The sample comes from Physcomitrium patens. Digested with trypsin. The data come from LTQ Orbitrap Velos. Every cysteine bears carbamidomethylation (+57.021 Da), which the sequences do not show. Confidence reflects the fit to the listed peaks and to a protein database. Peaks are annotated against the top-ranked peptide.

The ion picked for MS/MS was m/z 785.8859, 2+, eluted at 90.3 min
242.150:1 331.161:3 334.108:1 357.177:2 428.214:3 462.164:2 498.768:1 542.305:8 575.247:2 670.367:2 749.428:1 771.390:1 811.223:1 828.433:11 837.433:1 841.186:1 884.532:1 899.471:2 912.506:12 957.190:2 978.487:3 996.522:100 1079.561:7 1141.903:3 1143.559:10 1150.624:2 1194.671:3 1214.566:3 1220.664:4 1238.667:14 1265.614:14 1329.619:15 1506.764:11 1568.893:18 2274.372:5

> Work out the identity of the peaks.
242.150 (b2), 334.108 (internal DAM(+15.99)), 357.177 (b3), 428.214 (b4), 462.164 (internal QDAM(+15.99)), 498.768 (y11 2+), 542.305 (y6), 575.247 (b5), 670.367 (y7), 828.433 (y9), 899.471 (y10), 996.522 (y11), 1079.561 (y12-CH4SO), 1143.559 (y12), 1329.619 (y14)

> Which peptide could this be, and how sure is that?
1. IQDAM(+15.99)PAGTQPGGVGR 99%

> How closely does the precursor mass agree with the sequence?
Calculated m/z: 785.8857; error: +0.2 ppm.

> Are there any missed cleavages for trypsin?
There are none.